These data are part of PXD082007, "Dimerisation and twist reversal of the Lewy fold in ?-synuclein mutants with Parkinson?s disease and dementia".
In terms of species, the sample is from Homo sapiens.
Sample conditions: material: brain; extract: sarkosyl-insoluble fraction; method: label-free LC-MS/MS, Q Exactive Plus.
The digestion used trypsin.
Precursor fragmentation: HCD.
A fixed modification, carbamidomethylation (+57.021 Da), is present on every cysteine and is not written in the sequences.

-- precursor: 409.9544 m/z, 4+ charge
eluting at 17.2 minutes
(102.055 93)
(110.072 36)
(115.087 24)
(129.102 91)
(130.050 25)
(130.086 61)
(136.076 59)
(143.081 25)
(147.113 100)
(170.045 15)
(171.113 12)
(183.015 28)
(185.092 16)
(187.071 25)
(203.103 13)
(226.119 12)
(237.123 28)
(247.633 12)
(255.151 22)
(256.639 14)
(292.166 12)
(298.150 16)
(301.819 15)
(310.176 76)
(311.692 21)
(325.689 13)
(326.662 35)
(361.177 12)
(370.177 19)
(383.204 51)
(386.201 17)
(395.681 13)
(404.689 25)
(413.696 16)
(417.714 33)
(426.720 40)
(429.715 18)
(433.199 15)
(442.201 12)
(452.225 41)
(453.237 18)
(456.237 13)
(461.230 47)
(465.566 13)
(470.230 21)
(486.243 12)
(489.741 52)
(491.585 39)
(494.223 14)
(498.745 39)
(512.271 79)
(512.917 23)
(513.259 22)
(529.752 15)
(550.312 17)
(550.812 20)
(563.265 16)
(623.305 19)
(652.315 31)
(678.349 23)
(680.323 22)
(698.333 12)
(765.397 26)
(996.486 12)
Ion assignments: 147.113 = y1, 310.176 = y2, 512.271 = y4, 256.639 = y4^2+, 698.333 = y6, 171.113 = b2, 325.689 = b6^2+, 765.397 = b7, 383.204 = b7^2+, 426.720 = b8^2+, 996.486 = b10, 498.745 = b10^2+, 563.265 = b11^2+, 129.102 = y1-18, 130.086 = y1-17, 292.166 = y2-18, 247.633 = y4-18^2+, 623.305 = y5-18, 680.323 = y6-18, 417.714 = b8-18^2+, 461.230 = b9-18^2+, 489.741 = b10-18^2+, 185.092 = internal TT-18, 187.071 = internal GE, 203.103 = internal TT, 102.055 = imm E, 110.072 = imm H, 136.076 = imm Y
Peptide candidates:
1. IGHRSVDSSGETTYK, 99%
PTMs: none | Chemical formula: C68H109N21O26 | Monoisotopic mass: 1635.7853 Da | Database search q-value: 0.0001 | Organism: Homo sapiens | Measured neutral mass: 1635.788 Da | Order not fixed by the main ion series: I1-G2, H3-V6